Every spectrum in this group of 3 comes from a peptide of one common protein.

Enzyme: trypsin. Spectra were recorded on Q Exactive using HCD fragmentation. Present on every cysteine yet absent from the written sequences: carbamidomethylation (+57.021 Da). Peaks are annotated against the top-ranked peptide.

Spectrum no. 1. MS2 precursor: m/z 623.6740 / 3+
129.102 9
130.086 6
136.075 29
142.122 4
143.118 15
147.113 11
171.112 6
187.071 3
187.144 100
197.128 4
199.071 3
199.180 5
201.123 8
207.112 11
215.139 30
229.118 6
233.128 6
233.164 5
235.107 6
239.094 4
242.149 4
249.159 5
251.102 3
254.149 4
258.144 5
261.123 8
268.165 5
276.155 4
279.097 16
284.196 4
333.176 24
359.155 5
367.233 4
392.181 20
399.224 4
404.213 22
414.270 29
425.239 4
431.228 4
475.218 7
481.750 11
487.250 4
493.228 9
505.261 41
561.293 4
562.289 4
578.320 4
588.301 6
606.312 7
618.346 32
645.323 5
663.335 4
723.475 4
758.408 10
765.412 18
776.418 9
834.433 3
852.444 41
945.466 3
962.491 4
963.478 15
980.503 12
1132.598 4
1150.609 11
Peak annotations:
  129.10 y1-H2O
  130.09 y1-NH3
  136.08 imm. Y
  143.12 internal LG-CO
  147.11 y1
  171.11 internal LG
  187.07 internal GE
  187.14 a2
  197.13 b2-H2O
  201.12 internal DL-CO
  207.11 internal SF-CO
  215.14 b2
  229.12 internal DL
  235.11 internal SF
  242.15 internal LQ
  251.10 internal YD-CO
  258.14 y2-H2O
  276.16 y2
  279.10 internal YD
  284.20 internal LLG
  333.18 y3
  359.16 internal TAGE
  392.18 internal LYD
  399.22 internal DLLG
  404.21 y4
  475.22 b4-H2O
  481.75 y9-H2O²⁺
  487.25 y5-H2O
  493.23 b4
  505.26 y5
  578.32 a5
  588.30 b5-H2O
  606.31 b5
  618.35 y6
  758.41 b7-H2O
  765.41 y7
  776.42 b7
  834.43 y8-H2O
  852.44 y8
  962.49 y9-H2O
  963.48 y9-NH3
  980.50 y9
  1132.60 y11-H2O
  1150.61 y11
Rank 1: TLYDLLGLQSFLTAGEK (near certain)

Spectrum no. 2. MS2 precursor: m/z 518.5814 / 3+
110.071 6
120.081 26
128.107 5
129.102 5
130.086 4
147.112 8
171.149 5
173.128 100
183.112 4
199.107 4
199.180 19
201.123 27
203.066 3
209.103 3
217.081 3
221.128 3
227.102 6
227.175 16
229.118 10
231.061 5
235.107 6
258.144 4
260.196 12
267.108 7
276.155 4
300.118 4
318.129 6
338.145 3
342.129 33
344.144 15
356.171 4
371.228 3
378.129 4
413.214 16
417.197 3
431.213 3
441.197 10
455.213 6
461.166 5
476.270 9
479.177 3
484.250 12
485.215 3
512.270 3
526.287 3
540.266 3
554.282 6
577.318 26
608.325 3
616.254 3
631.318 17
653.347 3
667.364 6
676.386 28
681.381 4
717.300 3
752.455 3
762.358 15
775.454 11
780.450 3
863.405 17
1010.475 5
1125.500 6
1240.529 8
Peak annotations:
  110.07 imm. H
  120.08 imm. F
  129.10 y1-H2O
  130.09 y1-NH3
  147.11 y1
  173.13 a2
  183.11 b2-H2O
  199.18 internal LI-CO
  201.12 b2
  203.07 internal DD-CO
  209.10 internal AH
  227.18 internal LI
  229.12 internal ID
  231.06 internal DD
  258.14 y2-H2O
  267.11 internal HE
  276.16 y2
  338.15 internal AHE
  344.14 internal IDD
  356.17 internal FAH
  378.13 internal DDF
  413.21 y3
  479.18 internal DDFT
  484.25 y4
  485.22 internal FAHE
  631.32 y5
  762.36 y6
  863.41 y7
  1010.48 y8
  1125.50 y9
  1240.53 y10
Rank 1: SLIDDFTMFAHEK (near certain)

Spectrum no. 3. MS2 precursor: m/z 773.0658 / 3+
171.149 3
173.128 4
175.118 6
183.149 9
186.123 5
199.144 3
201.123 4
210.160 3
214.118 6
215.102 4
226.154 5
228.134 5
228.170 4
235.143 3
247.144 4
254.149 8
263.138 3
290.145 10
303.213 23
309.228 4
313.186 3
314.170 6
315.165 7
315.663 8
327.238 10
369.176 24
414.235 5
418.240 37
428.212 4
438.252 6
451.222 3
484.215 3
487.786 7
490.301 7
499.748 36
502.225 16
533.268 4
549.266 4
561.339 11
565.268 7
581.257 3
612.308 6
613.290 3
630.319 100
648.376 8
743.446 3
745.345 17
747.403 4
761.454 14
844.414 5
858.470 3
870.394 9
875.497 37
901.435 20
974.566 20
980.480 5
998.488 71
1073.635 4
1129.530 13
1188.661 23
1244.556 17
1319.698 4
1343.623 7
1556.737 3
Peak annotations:
  171.15 internal VV-CO
  173.13 internal SI-CO
  186.12 internal NV-CO
  199.14 internal VV
  201.12 internal SI
  210.16 b2-H2O
  214.12 internal NV
  215.10 internal VD
  228.13 internal IN
  228.17 b2
  235.14 internal VY-CO
  254.15 internal PGV
  263.14 internal VY
  303.21 y2
  309.23 b3-H2O
  313.19 internal NVV
  314.17 internal VVD
  315.17 internal SIN
  315.66 y5²⁺
  327.24 b3
  369.18 internal PGVD
  414.24 internal SINV
  418.24 y3
  428.21 internal NVVD
  438.25 b8²⁺
  451.22 y8²⁺
  484.22 internal PDDR
  487.79 b9²⁺
  490.30 b4
  499.75 y9²⁺
  533.27 y4
  561.34 b5
  565.27 y10²⁺
  581.26 internal PGVDPD
  612.31 y5-H2O
  613.29 y5-NH3
  630.32 y5
  648.38 b6
  743.45 b7-H2O
  745.35 y6
  761.45 b7
  844.41 y7
  858.47 b8-NH3
  875.50 b8
  901.44 y8
  974.57 b9
  980.48 y9-H2O
  998.49 y9
  1073.64 b10
  1129.53 y10
  1188.66 b11
  1244.56 y11
  1319.70 b12
  1343.62 y12
  1556.74 y14
Rank 1: KVVYASINVVDMPGVDPDDRK (near certain)

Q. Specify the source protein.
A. GTP-dependent nucleic acid-binding protein EngD (COPRO5265_1291, B5Y9Z6, Coprothermobacter proteolyticus).

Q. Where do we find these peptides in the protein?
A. KVVYASINVVDMPGVDPDDRK (55-75), SLIDDFTMFAHEK (198-210), TLYDLLGLQSFLTAGEK (253-269).

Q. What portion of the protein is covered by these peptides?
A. The covered part amounts to 51 of 344 residues (15%).